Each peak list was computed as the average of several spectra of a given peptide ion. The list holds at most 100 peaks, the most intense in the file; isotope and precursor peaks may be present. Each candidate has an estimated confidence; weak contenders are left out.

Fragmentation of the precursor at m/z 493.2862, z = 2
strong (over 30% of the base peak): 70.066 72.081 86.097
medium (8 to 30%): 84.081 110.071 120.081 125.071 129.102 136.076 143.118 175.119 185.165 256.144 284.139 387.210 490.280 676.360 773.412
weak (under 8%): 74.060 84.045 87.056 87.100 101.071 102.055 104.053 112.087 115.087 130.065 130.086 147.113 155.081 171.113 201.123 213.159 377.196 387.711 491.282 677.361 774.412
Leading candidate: LVPWIMAR [firm]
Mods: none; Calculated monoisotopic mass: 984.5579 Da; Bond coverage: 5 of 7; Source protein: Putative cation/proton antiporter YbaL (ybaL, P39830); Protein's organism: Escherichia coli
Ions assigned:
ion	m/z
immonium L/I	86.097
immonium P	70.066
immonium V	72.081
y4	490.280
a2	185.165
y6^2+	387.210
y5	676.360
PW internal	284.139
y6	773.412
y1	175.119
PW-28 internal	256.144
y3	377.196
y6^2+ 13C	387.711
y4 13C	491.282
b2	213.159
y5 13C	677.361
y6 13C	774.412
immonium M	104.053
immonium L/I 13C	87.100
immonium R-17	112.087

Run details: Taxonomy: Escherichia coli. Spectra were acquired by HCD fragmentation.